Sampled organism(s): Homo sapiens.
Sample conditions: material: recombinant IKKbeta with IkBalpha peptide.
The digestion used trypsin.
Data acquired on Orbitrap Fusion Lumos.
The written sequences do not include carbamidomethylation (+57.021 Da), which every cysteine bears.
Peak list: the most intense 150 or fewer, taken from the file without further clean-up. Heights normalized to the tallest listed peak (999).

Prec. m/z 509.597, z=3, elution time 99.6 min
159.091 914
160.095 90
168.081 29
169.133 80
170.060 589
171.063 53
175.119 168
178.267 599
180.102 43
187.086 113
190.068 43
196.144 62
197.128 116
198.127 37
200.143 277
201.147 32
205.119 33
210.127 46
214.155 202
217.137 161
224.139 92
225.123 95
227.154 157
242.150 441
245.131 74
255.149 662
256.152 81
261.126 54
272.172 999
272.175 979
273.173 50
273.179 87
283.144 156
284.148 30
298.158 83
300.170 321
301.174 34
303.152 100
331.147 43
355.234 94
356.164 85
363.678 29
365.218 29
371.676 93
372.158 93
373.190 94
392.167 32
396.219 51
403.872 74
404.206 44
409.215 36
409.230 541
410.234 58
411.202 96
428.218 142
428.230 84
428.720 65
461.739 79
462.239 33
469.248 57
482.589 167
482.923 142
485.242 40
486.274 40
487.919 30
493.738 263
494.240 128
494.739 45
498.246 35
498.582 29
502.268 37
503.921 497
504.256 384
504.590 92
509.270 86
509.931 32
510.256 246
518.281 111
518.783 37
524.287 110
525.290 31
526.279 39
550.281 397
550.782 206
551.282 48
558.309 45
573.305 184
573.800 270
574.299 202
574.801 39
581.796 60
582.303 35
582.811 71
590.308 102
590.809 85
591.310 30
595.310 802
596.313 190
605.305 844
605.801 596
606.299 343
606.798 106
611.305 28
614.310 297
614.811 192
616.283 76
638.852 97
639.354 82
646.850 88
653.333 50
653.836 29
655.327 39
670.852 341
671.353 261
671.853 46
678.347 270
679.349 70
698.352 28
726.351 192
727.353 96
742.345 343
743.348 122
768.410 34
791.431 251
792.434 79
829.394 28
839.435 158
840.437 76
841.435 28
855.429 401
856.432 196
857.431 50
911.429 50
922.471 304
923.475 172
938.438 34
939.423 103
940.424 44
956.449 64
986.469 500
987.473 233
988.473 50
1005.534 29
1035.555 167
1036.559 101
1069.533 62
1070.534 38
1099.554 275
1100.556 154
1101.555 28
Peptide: WLQLMLM(+15.99)WHPR
How sure: 99%
Theoretical neutral mass: 1525.7686 Da | Share of listed intensity explained: 62% | Cleavages seen: 10 of 10 | Source protein: Inhibitor of nuclear factor kappa-B kinase subunit beta (IKBKB, O14920) | Protein's organism: Homo sapiens | Order not shown by the fragments: none
Assigned peaks: 159.09 imm W, 160.10 imm W 13C, 175.12 y1+, 205.12 y3++, 214.16 LQ-CO internal, 217.14 LM-CO internal, 242.15 LQ internal, 245.13 LM internal, 261.13 LM(+15.99) internal, 272.17 y2+, 272.18 a2+, 273.17 y2+ 13C, 273.18 a2+ 13C, 298.16 y4++, 300.17 b2+, 301.17 b2+ 13C, 355.23 LQL internal, 371.68 y5++, 373.19 QLM internal, 392.17 MLM(+15.99) internal, 396.22 y6-CH4SO++, 409.23 y3+, 410.23 y3+ 13C, 411.20 b3-NH3+, 428.22 y6++, 428.23 b3+, 428.72 y6++ 13C, 461.74 y7-CH4SO++, 462.24 y7-CH4SO++ 13C, 486.27 LQLM internal, 493.74 y7++, 494.24 y7++ 13C, 494.74 y7++ 13C2, 503.92 prec-NH3+++, 504.26 prec-NH3+++ 13C, 504.59 prec-NH3+++ 13C2, 518.28 y8-CH4SO++, 518.78 y8-CH4SO++ 13C, 524.29 b4-NH3+, 525.29 b4-NH3+ 13C, 550.28 y8++, 550.78 y8++ 13C, 551.28 y8++ 13C2, 595.31 y4+, 596.31 y4+ 13C, 614.31 y9++, 614.81 y9++ 13C, 638.85 y10-CH4SO++, 639.35 y10-CH4SO++ 13C, 655.33 b5-NH3+, 670.85 y10++, 671.35 y10++ 13C, 671.85 y10++ 13C2, 678.35 y5-CH4SO+, 679.35 y5-CH4SO+ 13C, 742.35 y5+, 743.35 y5+ 13C, 768.41 b6-NH3+, 791.43 y6-CH4SO+, 792.43 y6-CH4SO+ 13C, 855.43 y6+, 856.43 y6+ 13C, 857.43 y6+ 13C2, 922.47 y7-CH4SO+, 923.48 y7-CH4SO+ 13C, 986.47 y7+, 987.47 y7+ 13C, 988.47 y7+ 13C2, 1035.56 y8-CH4SO+, 1036.56 y8-CH4SO+ 13C, 1099.55 y8+, 1100.56 y8+ 13C, 1101.56 y8+ 13C2